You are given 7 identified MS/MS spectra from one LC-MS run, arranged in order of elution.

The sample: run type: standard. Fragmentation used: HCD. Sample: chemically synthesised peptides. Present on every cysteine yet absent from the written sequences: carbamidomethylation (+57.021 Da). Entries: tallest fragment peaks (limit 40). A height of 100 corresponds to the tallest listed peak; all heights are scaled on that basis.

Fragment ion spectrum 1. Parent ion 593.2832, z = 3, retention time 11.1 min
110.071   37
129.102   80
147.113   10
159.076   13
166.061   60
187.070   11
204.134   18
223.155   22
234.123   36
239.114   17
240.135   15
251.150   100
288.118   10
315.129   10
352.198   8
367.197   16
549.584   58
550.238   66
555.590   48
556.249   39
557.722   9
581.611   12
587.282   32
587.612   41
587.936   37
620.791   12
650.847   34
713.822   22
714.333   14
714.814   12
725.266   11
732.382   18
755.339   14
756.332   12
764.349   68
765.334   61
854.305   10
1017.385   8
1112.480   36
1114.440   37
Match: IHTGEKPCACKEYGK - 99%
Mods: only the fixed ones
Precursor mass error: -0.5 ppm
Share of listed intensity explained: 49%
Peaks accounted for:
110.071  Imm-H
129.102  y1-H2O
147.113  y1
204.134  y2
223.155  a2
251.150  b2
288.118  int TGE
352.198  b3
367.197  y3
555.590  y14 3+
587.282  prec-H2O 3+
587.612  prec-NH3 3+
620.791  y10 2+
713.822  y12 2+
755.339  y13-H2O 2+
764.349  y13 2+
1112.480  y9

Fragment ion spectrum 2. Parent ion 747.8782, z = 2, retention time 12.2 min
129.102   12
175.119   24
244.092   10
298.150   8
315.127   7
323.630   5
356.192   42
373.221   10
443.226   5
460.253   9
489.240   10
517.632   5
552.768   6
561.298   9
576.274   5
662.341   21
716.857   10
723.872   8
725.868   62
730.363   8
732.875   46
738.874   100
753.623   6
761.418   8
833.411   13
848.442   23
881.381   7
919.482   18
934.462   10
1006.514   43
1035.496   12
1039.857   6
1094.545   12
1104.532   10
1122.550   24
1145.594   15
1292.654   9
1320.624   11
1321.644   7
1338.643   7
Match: SSSARSASVTTSPTR - 99%
Mods: none
Precursor mass error: -1.0 ppm
Share of listed intensity explained: 69%
Peaks accounted for:
175.119  y1
244.092  b3-H2O
315.127  b4-H2O
356.192  y3-NH3
373.221  y3
443.226  y4-NH3
460.253  y4
489.240  b5
552.768  b12-H2O 2+
561.298  y5
576.274  b6
662.341  y6
738.874  prec-H2O 2+
761.418  y7
833.411  b9
848.442  y8
919.482  y9
934.462  b10
1006.514  y10
1035.496  b11
1094.545  a12
1104.532  b12-H2O
1122.550  b12
1145.594  y11-NH3
1320.624  b14

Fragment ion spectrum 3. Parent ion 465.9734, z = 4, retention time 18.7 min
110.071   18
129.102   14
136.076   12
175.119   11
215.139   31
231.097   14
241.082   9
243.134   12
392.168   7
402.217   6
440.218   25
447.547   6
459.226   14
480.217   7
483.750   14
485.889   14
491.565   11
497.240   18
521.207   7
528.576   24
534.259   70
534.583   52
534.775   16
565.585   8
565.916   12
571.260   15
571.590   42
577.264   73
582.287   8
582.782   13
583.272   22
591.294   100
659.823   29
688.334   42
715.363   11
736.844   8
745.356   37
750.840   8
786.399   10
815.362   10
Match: IEENGHNTYASQRWR - 99%
Mods: none
Precursor mass error: -1.0 ppm
Share of listed intensity explained: 52%
Peaks accounted for:
110.071  Imm-H
136.076  Imm-Y
175.119  y1
215.139  a2
243.134  b2
402.217  y6 2+
440.218  y10 3+
459.226  y11 3+
483.750  y7 2+
497.240  y12 3+
582.287  y9-H2O 2+
582.782  y9-NH3 2+
583.272  y14 3+
591.294  y9 2+
659.823  y10 2+
688.334  y11 2+
715.363  y5-NH3
736.844  y12-NH3 2+
745.356  y12 2+
750.840  b13 2+
786.399  y6-NH3

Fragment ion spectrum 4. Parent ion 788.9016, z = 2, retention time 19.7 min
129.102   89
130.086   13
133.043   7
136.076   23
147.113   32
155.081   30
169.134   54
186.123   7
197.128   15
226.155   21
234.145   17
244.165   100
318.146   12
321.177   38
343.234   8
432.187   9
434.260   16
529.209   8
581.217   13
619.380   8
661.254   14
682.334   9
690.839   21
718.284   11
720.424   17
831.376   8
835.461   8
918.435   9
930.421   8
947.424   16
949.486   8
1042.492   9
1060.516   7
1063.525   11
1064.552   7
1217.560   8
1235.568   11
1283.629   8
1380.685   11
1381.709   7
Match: PVPGYNNDTGKISSK - 99%
Mods: none
Precursor mass error: -0.4 ppm
Share of listed intensity explained: 64%
Peaks accounted for:
129.102  y1-H2O
130.086  y1-NH3
136.076  Imm-Y
147.113  y1
155.081  int PG
169.134  a2
186.123  int GK
197.128  b2
234.145  y2
318.146  int PGY
321.177  y3
432.187  int PGYN
434.260  y4
619.380  y6
661.254  int PGYNND
682.334  y13-NH3 2+
690.839  y13 2+
720.424  y7
835.461  y8
949.486  y9
1063.525  y10
1283.629  y12
1380.685  y13

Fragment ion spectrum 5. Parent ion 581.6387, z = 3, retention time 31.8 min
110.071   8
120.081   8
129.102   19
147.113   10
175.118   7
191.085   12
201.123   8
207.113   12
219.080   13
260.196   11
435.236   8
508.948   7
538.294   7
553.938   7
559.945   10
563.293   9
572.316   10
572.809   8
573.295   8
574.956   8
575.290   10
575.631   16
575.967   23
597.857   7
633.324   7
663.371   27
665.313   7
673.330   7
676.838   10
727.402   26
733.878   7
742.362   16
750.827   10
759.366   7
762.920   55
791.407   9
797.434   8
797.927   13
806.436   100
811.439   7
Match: MSAQMNRIATHLEIK - 99%
Mods: none
Precursor mass error: -1.4 ppm
Share of listed intensity explained: 66%
Peaks accounted for:
110.071  Imm-H
129.102  y1-H2O
147.113  y1
191.085  a2
219.080  b2
260.196  y2
508.948  y13 3+
575.631  prec-H2O 3+
575.967  prec-NH3 3+
597.857  y10 2+
663.371  y11 2+
727.402  y12 2+
742.362  b13 2+
762.920  y13 2+
797.434  y14-H2O 2+
797.927  y14-NH3 2+
806.436  y14 2+

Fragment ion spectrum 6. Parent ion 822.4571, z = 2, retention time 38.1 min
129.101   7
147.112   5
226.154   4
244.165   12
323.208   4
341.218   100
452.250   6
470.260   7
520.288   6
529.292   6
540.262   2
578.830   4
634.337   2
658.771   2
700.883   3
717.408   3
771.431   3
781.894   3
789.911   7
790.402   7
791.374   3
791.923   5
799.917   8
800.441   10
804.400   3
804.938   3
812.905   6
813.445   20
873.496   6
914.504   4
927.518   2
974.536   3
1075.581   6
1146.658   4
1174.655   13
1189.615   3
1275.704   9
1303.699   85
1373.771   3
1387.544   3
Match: NRVSFLGVTTVEPPK - 99%
Mods: none
Precursor mass error: -2.8 ppm
Share of listed intensity explained: 80%
Peaks accounted for:
129.101  y1-H2O
147.112  y1
226.154  y2-H2O
244.165  y2
323.208  y3-H2O
341.218  y3
452.250  y4-H2O
470.260  y4
529.292  b10-H2O 2+
578.830  b11-H2O 2+
700.883  b13 2+
717.408  b6
771.431  y7
813.445  prec-H2O 2+
873.496  b8
927.518  y9
974.536  b9
1075.581  b10
1146.658  a11
1174.655  b11
1275.704  a12
1303.699  b12
1373.771  y13

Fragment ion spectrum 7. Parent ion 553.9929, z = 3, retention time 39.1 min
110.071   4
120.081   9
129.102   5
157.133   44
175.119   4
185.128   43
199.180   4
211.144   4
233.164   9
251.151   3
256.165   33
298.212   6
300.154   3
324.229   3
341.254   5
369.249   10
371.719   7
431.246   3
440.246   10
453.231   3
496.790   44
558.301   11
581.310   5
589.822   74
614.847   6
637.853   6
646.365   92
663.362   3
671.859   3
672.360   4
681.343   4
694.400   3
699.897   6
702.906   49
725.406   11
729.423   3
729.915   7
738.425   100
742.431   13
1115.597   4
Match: ALALLADLHPSVRQR - 99%
Mods: none
Precursor mass error: -0.7 ppm
Share of listed intensity explained: 88%
Peaks accounted for:
110.071  Imm-H
157.133  a2
175.119  y1
185.128  b2
251.151  int LH
256.165  b3
298.212  int LAL
300.154  int LAD
341.254  a4
369.249  b4
371.719  y6 2+
431.246  y7-H2O 2+
440.246  y7 2+
496.790  y8 2+
581.310  y10-NH3 2+
589.822  y10 2+
637.853  y11-NH3 2+
646.365  y11 2+
694.400  y12-NH3 2+
702.906  y12 2+
725.406  y6-NH3
729.423  y13-H2O 2+
729.915  y13-NH3 2+
738.425  y13 2+
742.431  y6